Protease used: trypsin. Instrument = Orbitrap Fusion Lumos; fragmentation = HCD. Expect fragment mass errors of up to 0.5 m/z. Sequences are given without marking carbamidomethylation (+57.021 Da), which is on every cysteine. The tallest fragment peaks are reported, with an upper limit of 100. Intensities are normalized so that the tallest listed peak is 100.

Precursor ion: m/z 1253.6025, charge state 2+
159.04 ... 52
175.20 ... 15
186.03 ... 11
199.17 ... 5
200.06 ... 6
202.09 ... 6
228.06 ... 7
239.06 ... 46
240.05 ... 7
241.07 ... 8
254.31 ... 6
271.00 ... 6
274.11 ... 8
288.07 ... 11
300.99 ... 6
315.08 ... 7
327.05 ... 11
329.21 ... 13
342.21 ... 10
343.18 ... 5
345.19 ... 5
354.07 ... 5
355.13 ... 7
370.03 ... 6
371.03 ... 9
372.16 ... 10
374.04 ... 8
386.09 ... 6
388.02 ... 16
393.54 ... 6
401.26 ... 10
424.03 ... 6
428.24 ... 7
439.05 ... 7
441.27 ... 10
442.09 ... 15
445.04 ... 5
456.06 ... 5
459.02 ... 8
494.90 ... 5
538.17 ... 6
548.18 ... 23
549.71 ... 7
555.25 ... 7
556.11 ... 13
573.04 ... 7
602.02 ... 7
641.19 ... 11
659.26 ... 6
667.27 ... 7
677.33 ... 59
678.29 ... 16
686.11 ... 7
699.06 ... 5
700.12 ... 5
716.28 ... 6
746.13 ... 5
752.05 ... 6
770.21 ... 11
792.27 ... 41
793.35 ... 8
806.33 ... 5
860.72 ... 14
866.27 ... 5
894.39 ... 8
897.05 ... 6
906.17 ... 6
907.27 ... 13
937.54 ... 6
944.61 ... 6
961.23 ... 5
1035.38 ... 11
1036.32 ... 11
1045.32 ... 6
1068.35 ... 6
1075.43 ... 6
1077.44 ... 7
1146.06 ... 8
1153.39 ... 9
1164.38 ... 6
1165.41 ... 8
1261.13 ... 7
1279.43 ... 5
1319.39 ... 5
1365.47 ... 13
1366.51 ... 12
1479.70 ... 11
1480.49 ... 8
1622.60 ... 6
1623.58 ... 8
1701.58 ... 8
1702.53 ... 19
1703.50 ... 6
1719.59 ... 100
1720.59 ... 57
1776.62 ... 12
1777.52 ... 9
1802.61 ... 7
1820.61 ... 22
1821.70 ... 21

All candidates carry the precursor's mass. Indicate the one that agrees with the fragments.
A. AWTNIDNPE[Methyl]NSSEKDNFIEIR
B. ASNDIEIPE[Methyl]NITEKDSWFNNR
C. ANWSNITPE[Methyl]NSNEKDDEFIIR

Option C, ANWSNITPE[Methyl]NSNEKDDEFIIR. Matched b and y ions by option: 6 for A, 3 for B and 21 for C.

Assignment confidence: 90%
Annotation:
Imm-W	159.04
y1	175.20
b2	186.03
y2-NH3	271.00
y2	288.07
b3-H2O	354.07
b3-NH3	355.13
b3	372.16
y3	401.26
b4-NH3	442.09
b4	459.02
y4	548.18
b5-H2O	555.25
b5-NH3	556.11
b5	573.04
y5-H2O	659.26
y5	677.33
y5 isotope	678.29
b6	686.11
b7-NH3	770.21
y6	792.27
y6 isotope	793.35
y14²⁺	860.72
b8-H2O	866.27
y7	907.27
y8	1035.38
y9	1164.38
y11	1365.47
y11 isotope	1366.51
y12	1479.70
y13	1622.60
y14-H2O	1701.58
y14-NH3	1702.53
y14-NH3 isotope	1703.50
y14	1719.59
y14 isotope	1720.59
y15-H2O	1802.61
y15	1820.61
y15 isotope	1821.70